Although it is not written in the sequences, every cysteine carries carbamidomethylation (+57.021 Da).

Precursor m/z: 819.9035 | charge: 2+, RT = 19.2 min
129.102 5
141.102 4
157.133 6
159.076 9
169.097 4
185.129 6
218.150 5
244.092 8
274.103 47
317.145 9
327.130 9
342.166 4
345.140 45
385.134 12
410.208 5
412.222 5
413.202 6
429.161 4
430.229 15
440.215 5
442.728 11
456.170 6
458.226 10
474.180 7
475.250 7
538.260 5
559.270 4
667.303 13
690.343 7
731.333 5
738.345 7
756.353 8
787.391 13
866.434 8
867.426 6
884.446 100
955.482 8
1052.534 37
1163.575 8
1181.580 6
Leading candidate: TGDAIEPAPPSQGAEAK 99%
Modifications: none | Intensity explained: 83% | Source protein: MARCKS-related protein (MARCKSL1, P49006) | Protein positions: 61-77 | Species: Homo sapiens | Measured neutral mass: 1637.792 Da | Order taken from the database: T1-G2, S11-Q12, G13-E15, A16-K17
Peak identities:
- 129.102: y1-H2O
- 141.102: PA-CO internal
- 157.133: AI-CO internal
- 159.076: b2
- 169.097: PA internal
- 185.129: AI internal
- 218.150: y2
- 244.092: GDA internal
- 274.103: b3
- 317.145: a4
- 327.130: b4-H2O
- 345.140: b4
- 430.229: a5
- 440.215: b5-H2O
- 442.728: y9²⁺
- 458.226: b5
- 475.250: y5
- 538.260: PPSQGA internal
- 690.343: y7
- 787.391: y8
- 866.434: y9-H2O
- 867.426: y9-NH3
- 884.446: y9
- 955.482: y10
- 1052.534: y11
- 1163.575: y12-H2O
- 1181.580: y12

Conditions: The sample originates from Homo sapiens. Sample conditions: strain: EBV-transformed B-lymphoblastoid cell line; material: cells; medium: RPMI with 10% fetal calf serum; extract: HLA-DQ bound peptides, anti-DQ affinity purification and acid elution; method: nano-LC C18, Q Exactive data-dependent acquisition, positive mode. Fragment ions were generated by HCD.